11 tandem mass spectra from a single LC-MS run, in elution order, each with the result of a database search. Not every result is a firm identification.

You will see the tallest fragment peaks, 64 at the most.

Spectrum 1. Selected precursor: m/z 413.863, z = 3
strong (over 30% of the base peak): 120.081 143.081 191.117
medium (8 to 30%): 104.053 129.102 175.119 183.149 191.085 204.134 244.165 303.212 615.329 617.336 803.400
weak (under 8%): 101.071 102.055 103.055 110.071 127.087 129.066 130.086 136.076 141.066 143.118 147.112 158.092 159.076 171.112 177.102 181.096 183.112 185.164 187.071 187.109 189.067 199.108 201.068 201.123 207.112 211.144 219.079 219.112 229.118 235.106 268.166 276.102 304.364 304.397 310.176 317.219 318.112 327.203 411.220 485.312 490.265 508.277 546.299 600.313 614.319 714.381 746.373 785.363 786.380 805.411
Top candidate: AFSMGEANEKR (90%)
Modifications: none
Chemical formula: C51H82N16O18S
Ions assigned: y1+ (175.119) | y2+ (303.212) | y4+ (546.299) | y5+ (617.336) | y6+ (746.373) | y7+ (803.400) | b2+ (219.112) | y1-NH3+ (158.092) | y5-NH3+ (600.313) | y7-NH3+ (786.380) | a2+ (191.117) | internal GE-CO (159.076) | internal GE (187.071) | internal MG (189.067) | internal SM-CO (191.085) | internal SM-H2O (201.068) | internal FS-CO (207.112) | internal SM (219.079) | internal FS (235.106) | internal SMG (276.102) | internal MGE (318.112) | immonium E (102.055) | immonium M (104.053) | immonium F (120.081)

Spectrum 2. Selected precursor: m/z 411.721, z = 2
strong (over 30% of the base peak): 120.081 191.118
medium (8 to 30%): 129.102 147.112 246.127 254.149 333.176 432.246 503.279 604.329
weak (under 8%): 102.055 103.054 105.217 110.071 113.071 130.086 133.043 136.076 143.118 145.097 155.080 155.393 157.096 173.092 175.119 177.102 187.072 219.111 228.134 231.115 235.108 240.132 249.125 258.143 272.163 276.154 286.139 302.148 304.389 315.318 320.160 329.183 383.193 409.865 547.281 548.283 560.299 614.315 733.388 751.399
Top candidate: AFTAVGEK (50%) or AFATVGEK (25%) or another sequence or form (25%)
Ions assigned, taking the likeliest candidate: y1+ (147.112) | y2+ (276.154) | y3+ (333.176) | y4+ (432.246) | y5+ (503.279) | y6+ (604.329) | y7+ (751.399) | b2+ (219.111) | b3+ (320.160) | b6+ (547.281) | y1-H2O+ (129.102) | y1-NH3+ (130.086) | y2-H2O+ (258.143) | y7-H2O+ (733.388) | b3-H2O+ (302.148) | a2+ (191.118) | internal TA-CO (145.097) | internal TA-H2O (155.080) | internal VG (157.096) | internal TA (173.092) | internal GE (187.072) | internal AVG (228.134) | internal FT (249.125) | internal VGE (286.139) | internal TAVG (329.183) | immonium E (102.055) | immonium F (120.081)

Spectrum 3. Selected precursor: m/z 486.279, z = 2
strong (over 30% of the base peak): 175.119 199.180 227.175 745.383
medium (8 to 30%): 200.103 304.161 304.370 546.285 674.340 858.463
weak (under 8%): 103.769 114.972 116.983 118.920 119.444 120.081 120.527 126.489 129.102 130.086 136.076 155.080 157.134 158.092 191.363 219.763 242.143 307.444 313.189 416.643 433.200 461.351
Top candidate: LLAQLEER (99%)
Modifications: none
Chemical formula: C42H74N12O14
Ions assigned: y1+ (175.119) | y2+ (304.161) | y3+ (433.200) | y4+ (546.285) | y5+ (674.340) | y6+ (745.383) | y7+ (858.463) | b2+ (227.175) | y1-NH3+ (158.092) | a2+ (199.180) | internal AQ (200.103) | internal LAQ (313.189)

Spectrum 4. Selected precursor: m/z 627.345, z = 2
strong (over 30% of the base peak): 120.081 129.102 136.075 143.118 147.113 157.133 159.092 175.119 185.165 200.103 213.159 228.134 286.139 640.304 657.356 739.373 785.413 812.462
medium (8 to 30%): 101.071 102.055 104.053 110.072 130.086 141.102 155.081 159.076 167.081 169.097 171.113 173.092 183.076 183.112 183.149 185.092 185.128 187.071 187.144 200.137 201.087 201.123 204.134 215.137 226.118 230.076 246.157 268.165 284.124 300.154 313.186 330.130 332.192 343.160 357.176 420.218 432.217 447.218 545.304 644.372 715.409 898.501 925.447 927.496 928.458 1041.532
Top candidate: VLNDPAVIGEAR (99%)
Modifications: none
Chemical formula: C54H92N16O18
Ions assigned: y1+ (175.119) | y2+ (246.157) | y4+ (432.217) | y5+ (545.304) | y6+ (644.372) | y7+ (715.409) | y8+ (812.462) | y9+ (927.496) | y10+ (1041.532) | b2+ (213.159) | a2+ (185.165) | internal PAV (268.165) | internal DPA (284.124) | internal IGE (300.154) | internal LND (343.160) | immonium E (102.055)

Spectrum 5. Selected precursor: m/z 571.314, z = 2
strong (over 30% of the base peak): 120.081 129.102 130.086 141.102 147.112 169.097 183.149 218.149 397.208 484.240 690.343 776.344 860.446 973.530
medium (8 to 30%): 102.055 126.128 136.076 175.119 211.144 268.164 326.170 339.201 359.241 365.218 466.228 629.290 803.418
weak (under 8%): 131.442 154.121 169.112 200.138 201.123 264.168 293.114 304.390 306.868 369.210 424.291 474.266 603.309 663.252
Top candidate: APIGLSEDALR (99%)
Modifications: none
Chemical formula: C49H84N14O17
Ions assigned: y1+ (175.119) | y3+ (359.241) | y4+ (474.266) | y5+ (603.309) | y6+ (690.343) | y7+ (803.418) | y8+ (860.446) | y9+ (973.530) | b2+ (169.097) | b4+ (339.201) | b3-H2O+ (264.168) | a2+ (141.102) | internal PIG (268.164) | immonium E (102.055)

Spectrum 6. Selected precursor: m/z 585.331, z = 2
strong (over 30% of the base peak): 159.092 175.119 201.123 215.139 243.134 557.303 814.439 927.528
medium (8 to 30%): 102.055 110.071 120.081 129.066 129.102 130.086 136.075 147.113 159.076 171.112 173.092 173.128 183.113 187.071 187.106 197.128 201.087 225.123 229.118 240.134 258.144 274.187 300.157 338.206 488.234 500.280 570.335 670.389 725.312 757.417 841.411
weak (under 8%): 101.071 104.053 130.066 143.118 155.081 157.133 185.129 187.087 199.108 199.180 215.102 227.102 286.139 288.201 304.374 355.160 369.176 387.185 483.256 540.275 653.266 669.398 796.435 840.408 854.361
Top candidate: EIIGSIGPEVR (99%)
Modifications: none
Chemical formula: C51H88N14O17
Ions assigned: y1+ (175.119) | y2+ (274.187) | y5+ (557.303) | y7+ (757.417) | y8+ (814.439) | y9+ (927.528) | b2+ (243.134) | y4-NH3+ (483.256) | y5-NH3+ (540.275) | y8-H2O+ (796.435) | b2-H2O+ (225.123) | b3-H2O+ (338.206) | a1+ (102.055) | a2+ (215.139) | internal IG-CO (143.118) | internal GP (155.081) | internal IG (171.112) | internal SI-CO (173.128) | internal SI-H2O (183.113) | internal PE-CO (199.108) | internal SI (201.123) | internal PE (227.102) | internal EV (229.118) | internal IGS-H2O (240.134) | internal IGS (258.144)

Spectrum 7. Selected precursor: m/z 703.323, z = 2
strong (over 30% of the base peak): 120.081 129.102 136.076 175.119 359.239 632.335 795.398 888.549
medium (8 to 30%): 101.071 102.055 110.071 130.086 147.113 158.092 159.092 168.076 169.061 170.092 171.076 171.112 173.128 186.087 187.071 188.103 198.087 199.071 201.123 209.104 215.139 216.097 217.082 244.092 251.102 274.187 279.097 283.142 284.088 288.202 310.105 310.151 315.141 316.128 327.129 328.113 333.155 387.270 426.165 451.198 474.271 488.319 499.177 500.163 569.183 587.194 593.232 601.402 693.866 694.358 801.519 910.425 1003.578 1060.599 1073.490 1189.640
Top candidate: no confident match

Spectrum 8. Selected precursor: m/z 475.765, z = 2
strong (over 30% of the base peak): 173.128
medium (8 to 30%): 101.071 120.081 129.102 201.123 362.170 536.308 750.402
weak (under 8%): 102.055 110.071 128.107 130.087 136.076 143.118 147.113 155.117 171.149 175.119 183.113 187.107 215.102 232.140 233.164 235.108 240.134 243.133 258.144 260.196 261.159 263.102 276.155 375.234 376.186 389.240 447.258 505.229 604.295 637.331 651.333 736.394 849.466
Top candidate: TVVDFLEK (99%)
Modifications: none
Chemical formula: C44H71N9O14
Ions assigned: y1+ (147.113) | y2+ (276.155) | y3+ (389.240) | y4+ (536.308) | y5+ (651.333) | y6+ (750.402) | y7+ (849.466) | b2+ (201.123) | y1-H2O+ (129.102) | y1-NH3+ (130.087) | y2-H2O+ (258.144) | b2-H2O+ (183.113) | a2+ (173.128) | internal VD-CO (187.107) | internal VD (215.102) | internal FL-CO (233.164) | internal DF-CO (235.108) | internal LE (243.133) | internal FL (261.159) | internal DF (263.102) | internal VDF (362.170) | internal DFL (376.186) | internal DFLE (505.229) | immonium E (102.055) | immonium F (120.081)

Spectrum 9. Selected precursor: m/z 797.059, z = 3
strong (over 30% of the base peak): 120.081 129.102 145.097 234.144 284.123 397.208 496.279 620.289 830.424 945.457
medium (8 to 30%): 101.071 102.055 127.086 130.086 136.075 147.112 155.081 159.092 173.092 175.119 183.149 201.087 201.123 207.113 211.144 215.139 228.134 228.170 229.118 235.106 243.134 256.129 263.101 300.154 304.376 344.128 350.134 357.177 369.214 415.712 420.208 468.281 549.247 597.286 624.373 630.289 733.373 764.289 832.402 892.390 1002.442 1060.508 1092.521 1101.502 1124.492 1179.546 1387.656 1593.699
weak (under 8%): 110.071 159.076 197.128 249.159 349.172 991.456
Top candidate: TAPGEIVKPMDASFDPLAEGESK (99%)
Modifications: none
Chemical formula: C104H165N25O37S
Ions assigned: y1+ (147.112) | y2+ (234.144) | y4+ (420.208) | y5+ (549.247) | y6+ (620.289) | y7+ (733.373) | y8+ (830.424) | y8++ (415.712) | y9+ (945.457) | y10+ (1092.521) | y11+ (1179.546) | y15+ (1593.699) | y20++ (1060.508) | b2+ (173.092) | y1-H2O+ (129.102) | y1-NH3+ (130.086) | b2-H2O+ (155.081) | a2+ (145.097) | internal AS (159.076) | internal PL-CO (183.149) | internal AE (201.087) | internal SF-CO (207.113) | internal PL (211.144) | internal EI-CO (215.139) | internal VK (228.170) | internal SF (235.106) | internal EI (243.134) | internal FD (263.101) | internal PGE (284.123) | internal GEI (300.154) | internal PMD (344.128) | internal SFD (350.134) | internal PGEI (397.208) | internal PGEIV (496.279) | internal PLAEGE (597.286) | internal PGEIVK (624.373) | immonium E (102.055) | immonium F (120.081)

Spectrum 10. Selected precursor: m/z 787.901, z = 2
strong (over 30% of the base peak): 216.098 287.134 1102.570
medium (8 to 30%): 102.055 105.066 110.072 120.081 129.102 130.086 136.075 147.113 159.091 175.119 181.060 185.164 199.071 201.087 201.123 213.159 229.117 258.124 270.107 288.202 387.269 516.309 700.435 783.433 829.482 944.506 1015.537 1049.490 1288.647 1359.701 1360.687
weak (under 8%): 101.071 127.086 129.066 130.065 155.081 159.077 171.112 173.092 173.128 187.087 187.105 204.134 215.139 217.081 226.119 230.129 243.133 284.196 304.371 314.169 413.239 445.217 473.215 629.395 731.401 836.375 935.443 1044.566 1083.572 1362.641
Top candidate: SQAWSADEALEVLR (90%)
Modifications: none
Chemical formula: C68H107N19O24
Ions assigned: y1+ (175.119) | y2+ (288.202) | y3+ (387.269) | y4+ (516.309) | y5+ (629.395) | y6+ (700.435) | y7+ (829.482) | y8+ (944.506) | y9+ (1015.537) | y10+ (1102.570) | y11+ (1288.647) | y12+ (1359.701) | b2+ (216.098) | b3+ (287.134) | b4+ (473.215) | b2-NH3+ (199.071) | b3-NH3+ (270.107) | a4+ (445.217) | internal SA (159.077) | internal EA-CO (173.092) | internal VL-CO (185.164) | internal EA (201.087) | internal EV-CO (201.123) | internal VL (213.159) | internal LE-CO (215.139) | internal EV (229.117) | internal AW-CO (230.129) | internal LE (243.133) | internal AW (258.124) | internal EAL (314.169) | internal ALEV (413.239) | immonium Q (101.071) | immonium E (102.055) | immonium W (159.091)

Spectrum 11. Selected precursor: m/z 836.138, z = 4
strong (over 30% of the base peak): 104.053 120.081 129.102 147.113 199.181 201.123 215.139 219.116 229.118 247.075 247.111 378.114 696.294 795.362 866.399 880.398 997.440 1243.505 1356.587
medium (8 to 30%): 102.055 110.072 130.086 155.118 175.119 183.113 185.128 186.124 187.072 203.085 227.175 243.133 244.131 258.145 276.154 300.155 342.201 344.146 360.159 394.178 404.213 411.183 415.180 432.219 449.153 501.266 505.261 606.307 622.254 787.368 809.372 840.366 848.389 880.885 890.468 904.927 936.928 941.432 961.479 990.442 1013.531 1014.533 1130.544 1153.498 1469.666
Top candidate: SEEHGGVVAMMDLLITDLDKEM(ox)ASM(ox)TTQEK (90%)
Modifications: oxidation on M22 and oxidation on M25
Chemical formula: C137H229N35O53S4
Ions assigned: y1+ (147.113) | y2+ (276.154) | y3+ (404.213) | y4+ (505.261) | y5+ (606.307) | y7+ (840.366) | y16++ (936.928) | b7+ (696.294) | b8+ (795.362) | b9+ (866.399) | b10+ (997.440) | b12+ (1243.505) | b12++ (622.254) | b13+ (1356.587) | b14+ (1469.666) | y1-H2O+ (129.102) | y1-NH3+ (130.086) | y2-H2O+ (258.145) | y4-H2O++ (244.131) | y16-CH4SO++ (904.927) | b9-H2O+ (848.389) | internal LL-CO (199.181) | internal DL-CO (201.123) | internal AM (203.085) | internal IT (215.139) | internal LL (227.175) | internal DL (229.118) | internal MD (247.075) | internal DLL (342.201) | internal DLD (344.146) | internal MDL (360.159) | internal MMD (378.114) | internal AMMD (449.153) | immonium E (102.055) | immonium M (104.053) | immonium H (110.072)

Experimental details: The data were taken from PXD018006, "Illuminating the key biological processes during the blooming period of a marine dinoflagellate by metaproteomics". The biological source of the sample is Prorocentrum donghaiense. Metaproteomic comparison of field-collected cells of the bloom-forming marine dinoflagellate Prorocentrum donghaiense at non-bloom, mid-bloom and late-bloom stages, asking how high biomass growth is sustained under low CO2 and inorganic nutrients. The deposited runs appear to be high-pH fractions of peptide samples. Conditions of this sample: material: cells (field phytoplankton); setting: coastal sea, dinoflagellate bloom area; extract: tryptic peptides, high-pH reversed-phase fraction. The sample was digested using trypsin. Recorded with HCD fragmentation (instrument: Q Exactive HF).